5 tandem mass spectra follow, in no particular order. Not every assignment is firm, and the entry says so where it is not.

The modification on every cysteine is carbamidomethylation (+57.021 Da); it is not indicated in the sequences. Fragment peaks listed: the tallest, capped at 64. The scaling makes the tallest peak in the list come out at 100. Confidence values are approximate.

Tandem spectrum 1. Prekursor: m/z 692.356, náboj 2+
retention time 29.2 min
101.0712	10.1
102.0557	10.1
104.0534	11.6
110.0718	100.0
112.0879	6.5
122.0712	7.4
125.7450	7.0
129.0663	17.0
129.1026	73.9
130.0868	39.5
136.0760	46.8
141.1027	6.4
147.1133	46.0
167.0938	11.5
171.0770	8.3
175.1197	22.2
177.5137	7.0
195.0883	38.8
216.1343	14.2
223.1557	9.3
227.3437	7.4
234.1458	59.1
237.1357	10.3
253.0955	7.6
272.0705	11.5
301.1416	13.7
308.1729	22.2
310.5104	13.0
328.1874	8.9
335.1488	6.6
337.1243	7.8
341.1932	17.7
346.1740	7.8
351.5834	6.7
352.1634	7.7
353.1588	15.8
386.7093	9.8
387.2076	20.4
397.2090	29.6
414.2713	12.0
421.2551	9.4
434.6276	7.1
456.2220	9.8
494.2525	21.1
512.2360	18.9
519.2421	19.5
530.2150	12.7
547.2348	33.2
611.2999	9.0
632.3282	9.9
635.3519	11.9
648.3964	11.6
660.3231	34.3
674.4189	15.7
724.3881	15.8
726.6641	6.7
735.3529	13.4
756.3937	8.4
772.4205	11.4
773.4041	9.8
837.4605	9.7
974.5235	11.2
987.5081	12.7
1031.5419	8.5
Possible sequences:
1. TNHGHILVDYSK (near certain)
Peak annotations: 147.1133 y1, 234.1458 y2, 397.2090 y3, 512.2360 y4, 611.2999 y5, 724.3881 y6, 837.4605 y7, 974.5235 y8, 1031.5419 y9, 353.1588 b3, 547.2348 b5, 660.3231 b6, 773.4041 b7, 387.2076 b7 2+, 987.5081 b9, 494.2525 b9 2+, 129.1026 y1-H2O, 130.0868 y1-NH3, 216.1343 y2-H2O, 335.1488 b3-H2O, 530.2150 b5-NH3, 756.3937 b7-NH3, 519.2421 a5, 632.3282 a6, 167.0938 internal-HG-CO, 195.0883 internal-HG, 308.1729 internal-GHI, 328.1874 internal-LVD, 421.2551 internal-GHIL, 110.0718 immonium H, 136.0760 immonium Y

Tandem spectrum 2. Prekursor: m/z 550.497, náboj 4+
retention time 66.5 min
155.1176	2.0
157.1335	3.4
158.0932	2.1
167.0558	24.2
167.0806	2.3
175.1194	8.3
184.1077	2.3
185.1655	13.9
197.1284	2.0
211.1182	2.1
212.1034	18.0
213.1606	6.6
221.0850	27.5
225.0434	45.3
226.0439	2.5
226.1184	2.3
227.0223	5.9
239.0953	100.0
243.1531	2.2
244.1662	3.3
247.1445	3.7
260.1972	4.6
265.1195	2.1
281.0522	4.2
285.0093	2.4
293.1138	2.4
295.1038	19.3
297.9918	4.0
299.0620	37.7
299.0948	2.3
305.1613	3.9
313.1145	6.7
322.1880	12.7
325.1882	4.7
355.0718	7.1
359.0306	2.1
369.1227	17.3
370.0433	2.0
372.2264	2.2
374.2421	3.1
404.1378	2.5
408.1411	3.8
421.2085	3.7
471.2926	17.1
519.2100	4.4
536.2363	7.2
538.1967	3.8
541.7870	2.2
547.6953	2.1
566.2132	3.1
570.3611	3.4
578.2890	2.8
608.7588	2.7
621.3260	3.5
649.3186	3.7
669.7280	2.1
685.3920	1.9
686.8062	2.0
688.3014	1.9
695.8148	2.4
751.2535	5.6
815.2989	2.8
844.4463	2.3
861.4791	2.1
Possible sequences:
1. KYEDICPSTHNMDVPNIK with a calcium ion in place of two protons (+37.947 Da); the site is not settled (toss-up)
Peak annotations: 260.1972 y2, 374.2421 y3, 471.2926 y4, 570.3611 y5, 695.8148 y12 2+, 421.2085 b3, 536.2363 b4, 649.3186 b5, 815.2989 b13 2+, 686.8062 y12-H2O 2+, 519.2100 b4-NH3, 621.3260 a5

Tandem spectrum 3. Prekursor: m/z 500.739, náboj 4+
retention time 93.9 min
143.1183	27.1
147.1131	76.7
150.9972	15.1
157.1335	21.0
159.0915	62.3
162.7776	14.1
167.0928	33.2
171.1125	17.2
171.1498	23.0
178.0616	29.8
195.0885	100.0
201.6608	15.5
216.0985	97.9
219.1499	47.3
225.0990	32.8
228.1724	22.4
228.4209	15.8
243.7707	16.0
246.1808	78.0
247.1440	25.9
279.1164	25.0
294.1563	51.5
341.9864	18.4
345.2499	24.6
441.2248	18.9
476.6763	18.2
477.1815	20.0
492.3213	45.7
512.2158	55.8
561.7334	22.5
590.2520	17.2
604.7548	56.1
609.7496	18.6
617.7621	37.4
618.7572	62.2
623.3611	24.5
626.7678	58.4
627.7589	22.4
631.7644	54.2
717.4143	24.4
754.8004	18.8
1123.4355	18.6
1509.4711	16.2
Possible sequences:
1. GHVFEESQVAGTPMFVVK, carrying a calcium ion in place of two protons (+37.947 Da) at an undetermined site (very likely)
Peak annotations: 147.1131 y1, 246.1808 y2, 345.2499 y3, 492.3213 y4, 623.3611 y5, 195.0885 b2, 294.1563 b3, 441.2248 b4, 476.6763 b8 2+, 561.7334 b10 2+, 590.2520 b11 2+, 754.8004 b14 2+, 228.1724 y2-H2O, 631.7644 b12-H2O 2+, 167.0928 a2, 477.1815 b8 2+ isotope

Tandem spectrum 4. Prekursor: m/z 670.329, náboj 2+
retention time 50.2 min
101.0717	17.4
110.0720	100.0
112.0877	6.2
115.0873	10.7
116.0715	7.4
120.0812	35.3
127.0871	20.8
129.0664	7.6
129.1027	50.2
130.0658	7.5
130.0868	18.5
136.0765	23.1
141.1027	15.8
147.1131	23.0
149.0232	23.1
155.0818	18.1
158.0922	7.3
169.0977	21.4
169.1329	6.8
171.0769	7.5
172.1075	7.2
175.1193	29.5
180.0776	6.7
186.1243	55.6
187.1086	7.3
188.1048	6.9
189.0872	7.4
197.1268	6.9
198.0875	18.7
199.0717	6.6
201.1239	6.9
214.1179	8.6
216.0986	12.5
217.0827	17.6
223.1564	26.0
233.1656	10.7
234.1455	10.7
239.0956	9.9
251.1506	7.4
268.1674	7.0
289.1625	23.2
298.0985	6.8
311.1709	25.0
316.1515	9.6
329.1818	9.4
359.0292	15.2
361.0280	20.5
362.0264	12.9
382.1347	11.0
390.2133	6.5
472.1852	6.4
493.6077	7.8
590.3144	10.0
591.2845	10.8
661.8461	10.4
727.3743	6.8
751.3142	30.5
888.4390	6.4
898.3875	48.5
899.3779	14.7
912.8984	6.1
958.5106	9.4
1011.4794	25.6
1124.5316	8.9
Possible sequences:
1. QSIIFCNSSQR (near certain)
Peak annotations: 175.1193 y1, 390.2133 y3, 591.2845 y5, 751.3142 y6, 898.3875 y7, 1011.4794 y8, 216.0986 b2, 329.1818 b3, 158.0922 y1-NH3, 198.0875 b2-H2O, 199.0717 b2-NH3, 311.1709 b3-H2O, 101.0717 a1, 188.1048 a2, 112.0877 immonium R-NH3, 120.0812 immonium F

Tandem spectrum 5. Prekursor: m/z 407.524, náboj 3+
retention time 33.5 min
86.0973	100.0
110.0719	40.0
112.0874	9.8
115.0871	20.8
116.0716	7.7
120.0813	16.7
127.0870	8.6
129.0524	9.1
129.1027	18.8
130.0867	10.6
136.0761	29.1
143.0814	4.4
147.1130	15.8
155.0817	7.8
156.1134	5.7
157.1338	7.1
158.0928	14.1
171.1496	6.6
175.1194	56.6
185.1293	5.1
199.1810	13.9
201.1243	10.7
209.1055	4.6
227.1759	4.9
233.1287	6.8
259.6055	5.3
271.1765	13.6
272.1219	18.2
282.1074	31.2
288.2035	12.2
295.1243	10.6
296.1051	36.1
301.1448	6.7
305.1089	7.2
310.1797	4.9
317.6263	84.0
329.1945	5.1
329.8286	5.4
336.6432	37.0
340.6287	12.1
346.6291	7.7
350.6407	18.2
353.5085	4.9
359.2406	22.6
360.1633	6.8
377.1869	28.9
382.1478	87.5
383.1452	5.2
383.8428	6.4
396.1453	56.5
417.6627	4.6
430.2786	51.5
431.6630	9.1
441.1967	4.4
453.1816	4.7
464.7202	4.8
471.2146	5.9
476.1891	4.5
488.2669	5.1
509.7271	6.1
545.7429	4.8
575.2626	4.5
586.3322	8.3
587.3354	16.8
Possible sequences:
1. AAHLCAEAALR plus a calcium ion in place of two protons (+37.947 Da), site not determined (very likely)
Peak annotations: 175.1194 y1, 288.2035 y2, 359.2406 y3, 430.2786 y4, 471.2146 y8 2+, 360.1633 y9 3+, 575.2626 y10 2+, 383.8428 y10 3+, 143.0814 b2, 396.1453 b7 2+, 431.6630 b8 2+, 158.0928 y1-NH3, 271.1765 y2-NH3, 115.0871 a2, 86.0973 immonium L/I, 110.0719 immonium H, 112.0874 immonium R-NH3

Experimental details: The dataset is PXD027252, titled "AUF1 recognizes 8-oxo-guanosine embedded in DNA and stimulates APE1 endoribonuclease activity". The sample under study is from Homo sapiens. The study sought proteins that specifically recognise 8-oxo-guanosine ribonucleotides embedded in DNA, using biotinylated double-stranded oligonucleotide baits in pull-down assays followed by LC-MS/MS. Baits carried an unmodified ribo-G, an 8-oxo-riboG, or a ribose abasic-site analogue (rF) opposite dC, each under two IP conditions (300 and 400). Enzyme: trypsin. Precursors were fragmented using HCD; instrument: Q Exactive.